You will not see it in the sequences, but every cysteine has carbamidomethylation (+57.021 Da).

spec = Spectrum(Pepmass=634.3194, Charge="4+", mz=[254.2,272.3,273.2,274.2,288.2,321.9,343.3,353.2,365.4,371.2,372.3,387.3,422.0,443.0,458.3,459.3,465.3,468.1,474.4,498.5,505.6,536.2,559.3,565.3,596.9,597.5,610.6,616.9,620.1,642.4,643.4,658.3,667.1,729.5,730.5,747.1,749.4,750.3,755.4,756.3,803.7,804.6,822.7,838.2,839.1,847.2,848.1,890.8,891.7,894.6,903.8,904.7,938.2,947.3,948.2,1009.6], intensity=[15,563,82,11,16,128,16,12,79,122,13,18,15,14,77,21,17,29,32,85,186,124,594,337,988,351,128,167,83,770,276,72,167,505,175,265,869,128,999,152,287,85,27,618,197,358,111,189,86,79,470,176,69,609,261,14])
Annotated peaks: y18^2 = 903.8 | y19^2 +S = 947.3 | b6 = 642.4 | b6^2 = 321.9 | b7^2 +S = 365.4 | y3-H2O = 371.2 | y18-H2O^2 = 894.6 | b7 or y14^2 = 729.5 | y3-H2O+i = 372.3 | b6+i = 643.4
Best hit: VRIASDSGGPHGSGDPATELLQDVR [probable]
Molecular formula: C105H172N34O39
Monoisotopic mass: 2533.2521 Da
Precursor mass error: -1.4 ppm
Backbone bonds with an ion: 2 of 24
Organism: Homo sapiens
Residues the ladder does not order: V1-D6, G8-R25

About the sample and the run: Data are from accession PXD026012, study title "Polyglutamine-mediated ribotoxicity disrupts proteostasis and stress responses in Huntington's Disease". Species listed for the study: Homo sapiens and Mus musculus. Experimental condition: method: CID, ion trap MS/MS peak list (MaxQuant). Proteolytic enzyme: trypsin. Expect fragment mass errors of up to 0.5 m/z.